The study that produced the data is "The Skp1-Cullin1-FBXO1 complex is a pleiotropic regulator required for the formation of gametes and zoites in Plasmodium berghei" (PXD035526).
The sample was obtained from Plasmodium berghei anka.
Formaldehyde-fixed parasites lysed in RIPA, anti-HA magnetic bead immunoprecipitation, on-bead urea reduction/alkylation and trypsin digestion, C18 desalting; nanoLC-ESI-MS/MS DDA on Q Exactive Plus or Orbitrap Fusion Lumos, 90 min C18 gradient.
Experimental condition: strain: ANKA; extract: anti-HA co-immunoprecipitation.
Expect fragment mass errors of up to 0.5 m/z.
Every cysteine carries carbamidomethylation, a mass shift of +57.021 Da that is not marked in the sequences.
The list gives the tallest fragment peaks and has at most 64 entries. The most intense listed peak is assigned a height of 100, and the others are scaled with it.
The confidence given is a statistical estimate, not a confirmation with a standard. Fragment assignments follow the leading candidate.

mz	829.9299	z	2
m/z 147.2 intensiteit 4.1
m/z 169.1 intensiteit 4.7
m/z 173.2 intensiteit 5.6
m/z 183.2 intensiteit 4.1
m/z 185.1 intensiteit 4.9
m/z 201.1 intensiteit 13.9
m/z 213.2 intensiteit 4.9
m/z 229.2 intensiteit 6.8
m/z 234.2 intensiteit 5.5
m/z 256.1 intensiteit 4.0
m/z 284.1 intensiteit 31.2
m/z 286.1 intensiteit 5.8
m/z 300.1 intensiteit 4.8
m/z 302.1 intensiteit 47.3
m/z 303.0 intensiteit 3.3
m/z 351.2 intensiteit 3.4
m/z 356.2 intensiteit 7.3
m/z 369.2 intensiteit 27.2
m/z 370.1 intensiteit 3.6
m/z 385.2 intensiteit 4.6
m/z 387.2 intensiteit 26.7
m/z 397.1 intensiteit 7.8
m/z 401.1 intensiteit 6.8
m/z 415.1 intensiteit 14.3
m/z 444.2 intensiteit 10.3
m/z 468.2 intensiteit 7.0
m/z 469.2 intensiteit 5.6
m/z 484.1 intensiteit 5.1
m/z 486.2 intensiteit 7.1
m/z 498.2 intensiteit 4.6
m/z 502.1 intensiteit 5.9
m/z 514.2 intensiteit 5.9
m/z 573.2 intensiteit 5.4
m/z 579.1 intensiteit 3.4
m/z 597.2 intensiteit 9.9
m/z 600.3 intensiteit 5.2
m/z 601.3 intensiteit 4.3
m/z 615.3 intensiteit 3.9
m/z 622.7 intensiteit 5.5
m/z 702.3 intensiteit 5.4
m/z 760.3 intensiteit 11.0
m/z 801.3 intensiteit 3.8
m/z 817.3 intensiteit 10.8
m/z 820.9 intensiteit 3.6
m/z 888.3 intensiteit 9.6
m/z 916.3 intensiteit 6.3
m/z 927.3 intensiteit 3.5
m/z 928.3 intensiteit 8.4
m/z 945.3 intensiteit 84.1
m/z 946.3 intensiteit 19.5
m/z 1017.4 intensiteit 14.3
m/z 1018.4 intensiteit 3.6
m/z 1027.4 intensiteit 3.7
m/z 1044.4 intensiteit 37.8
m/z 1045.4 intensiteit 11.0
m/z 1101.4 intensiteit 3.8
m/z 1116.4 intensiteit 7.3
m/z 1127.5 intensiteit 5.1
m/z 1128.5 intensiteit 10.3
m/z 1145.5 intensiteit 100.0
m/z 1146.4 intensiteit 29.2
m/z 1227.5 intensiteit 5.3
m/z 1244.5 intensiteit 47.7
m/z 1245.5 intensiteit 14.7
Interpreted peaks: y4 (444.2), y5 +R (600.3), y6 +C (760.3), y7 +Q (888.3), y8 +G (945.3), y9 +V (1044.4), y10 +T (1145.5), y10 2+ (573.2), y11 +V (1244.5), y11 2+ (622.7), b3 +EGD (302.1), b4 +I (415.1), b5 +V (514.2), b6 +T (615.3), y8-H2O (927.3), y8-NH3 (928.3), y9-NH3 (1027.4), y10-H2O (1127.5), y10-NH3 (1128.5), y11-NH3 (1227.5), b4-H2O (397.1), b6-H2O (597.2), a4 (387.2), a5 (486.2), p-H2O 2+ (820.9), y8 isotope (946.3), y9 isotope (1045.4), y10 isotope (1146.4), y11 isotope (1245.5)
First choice: EGDIVTVGQCRPLSK
Estimated probability: 99%
Chemical formula: C69H119N21O24S
Observed mass: 1657.845 Da
Order not shown by the fragments: E1-D3, P12-K15